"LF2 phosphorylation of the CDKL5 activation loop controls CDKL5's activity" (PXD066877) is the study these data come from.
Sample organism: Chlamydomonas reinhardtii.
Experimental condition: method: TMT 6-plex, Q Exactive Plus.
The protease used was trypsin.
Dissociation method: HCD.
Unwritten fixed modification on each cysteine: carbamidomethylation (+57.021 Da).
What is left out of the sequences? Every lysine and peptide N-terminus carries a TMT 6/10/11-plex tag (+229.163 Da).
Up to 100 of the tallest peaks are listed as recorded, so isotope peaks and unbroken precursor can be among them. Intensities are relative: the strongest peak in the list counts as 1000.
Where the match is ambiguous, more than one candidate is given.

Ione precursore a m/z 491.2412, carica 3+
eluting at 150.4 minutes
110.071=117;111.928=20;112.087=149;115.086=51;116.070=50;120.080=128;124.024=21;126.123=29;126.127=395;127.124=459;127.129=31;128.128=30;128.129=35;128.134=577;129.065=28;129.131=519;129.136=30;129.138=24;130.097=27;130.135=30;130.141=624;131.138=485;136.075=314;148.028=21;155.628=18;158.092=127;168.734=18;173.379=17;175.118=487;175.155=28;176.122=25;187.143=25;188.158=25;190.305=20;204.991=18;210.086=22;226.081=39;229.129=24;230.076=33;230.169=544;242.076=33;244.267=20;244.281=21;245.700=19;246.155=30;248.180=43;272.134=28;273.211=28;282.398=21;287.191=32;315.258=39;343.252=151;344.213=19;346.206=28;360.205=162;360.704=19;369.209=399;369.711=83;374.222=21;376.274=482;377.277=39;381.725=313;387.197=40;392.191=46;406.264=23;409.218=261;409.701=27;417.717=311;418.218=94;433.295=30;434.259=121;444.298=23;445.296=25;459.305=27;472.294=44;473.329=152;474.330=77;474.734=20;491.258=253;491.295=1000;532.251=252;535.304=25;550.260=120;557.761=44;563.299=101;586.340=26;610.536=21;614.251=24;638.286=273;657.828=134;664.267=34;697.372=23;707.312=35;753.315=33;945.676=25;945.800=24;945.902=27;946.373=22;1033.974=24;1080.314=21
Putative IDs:
#1 GFERN(deam)NDYAR | 99%
Monoisotopic mass: 1470.7054 Da
Error: -2.5 ppm
Matched intensity: 60%
Backbone bonds with an ion: 9 of 9
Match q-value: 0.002
Protein match: Intraflagellar transport protein 172 (IFT172, Q5DM57)
Position in protein: 1294-1303
Order taken from the database: none
Marked peaks: 175.12 = y1, 246.16 = y2, 409.22 = y3, 638.29 = y5, 753.32 = y6, 287.19 = b1, 434.26 = b2, 563.30 = b3, 360.21 = b4++, 417.72 = b5++, 474.73 = b6++, 532.25 = b7++, 158.09 = y1-NH3, 229.13 = y2-NH3, 392.19 = y3-NH3, 406.26 = a2, 535.30 = a3, 230.08 = internal N(deam)N, 272.13 = internal RN(deam), 112.09 = immonium R-NH3, 120.08 = immonium F, 136.08 = immonium Y, 230.17 = tag ion, 126.12 = tag reporter, 126.13 = tag reporter, 127.12 = tag reporter, 127.13 = tag reporter, 128.13 = tag reporter, 128.13 = tag reporter, 128.13 = tag reporter, 129.13 = tag reporter, 129.14 = tag reporter, 129.14 = tag reporter, 130.14 = tag reporter, 130.14 = tag reporter, 131.14 = tag reporter, 176.12 = y1 M+1, 360.70 = b4++ M+1, 418.22 = b5++ M+1